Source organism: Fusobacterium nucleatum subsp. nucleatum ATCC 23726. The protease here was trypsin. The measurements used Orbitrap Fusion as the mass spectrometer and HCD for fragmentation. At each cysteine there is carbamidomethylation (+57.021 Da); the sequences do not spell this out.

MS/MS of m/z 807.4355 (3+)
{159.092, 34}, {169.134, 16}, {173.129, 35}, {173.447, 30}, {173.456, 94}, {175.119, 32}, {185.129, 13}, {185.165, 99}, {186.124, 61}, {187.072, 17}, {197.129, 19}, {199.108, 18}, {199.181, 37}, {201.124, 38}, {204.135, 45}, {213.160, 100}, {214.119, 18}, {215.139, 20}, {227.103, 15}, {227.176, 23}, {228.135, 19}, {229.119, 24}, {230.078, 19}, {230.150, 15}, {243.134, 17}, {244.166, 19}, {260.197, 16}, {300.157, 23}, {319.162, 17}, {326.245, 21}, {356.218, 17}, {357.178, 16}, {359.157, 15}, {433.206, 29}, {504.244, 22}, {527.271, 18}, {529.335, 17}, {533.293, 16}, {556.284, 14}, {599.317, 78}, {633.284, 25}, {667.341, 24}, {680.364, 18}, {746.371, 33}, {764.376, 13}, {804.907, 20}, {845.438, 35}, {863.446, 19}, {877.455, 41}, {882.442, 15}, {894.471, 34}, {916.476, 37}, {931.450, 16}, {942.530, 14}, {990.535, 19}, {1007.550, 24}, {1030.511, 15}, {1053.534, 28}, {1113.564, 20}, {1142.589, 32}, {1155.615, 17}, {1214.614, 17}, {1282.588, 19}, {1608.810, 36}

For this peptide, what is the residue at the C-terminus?
It is lysine (K).

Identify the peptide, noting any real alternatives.
- IVIADATKPMDVLHAVLEANDGK [firm, 99%]

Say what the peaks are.
a2 at 185.17 | y2-H2O at 186.12 | y2 at 204.14 | b2 at 213.16 | internal IAD at 300.16 | y3 at 319.16 | b3 at 326.25 | internal ADAT at 359.16 | y4 at 433.21 | y5 at 504.24 | y10^2 at 527.27 | internal PMDVL at 556.28 | y6 at 633.28 | y7 at 746.37 | y15^2 at 804.91 | y8 at 845.44 | y9 at 916.48 | y10 at 1053.53 | b11 at 1155.62 | y15 at 1608.81

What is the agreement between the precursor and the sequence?
The computed m/z is 807.4333; the error is therefore +2.7 ppm.

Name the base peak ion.
Peak m/z 213.160 -> b2: the first 2 residues (IV), charge 1+.

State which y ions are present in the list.
y2, y3, y4, y5, y6, y7, y8, y9, y10 and y15.

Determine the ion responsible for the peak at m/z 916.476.
The ion y9 accounts for m/z 916.476: the last 9 residues (AVLEANDGK), charge 1+.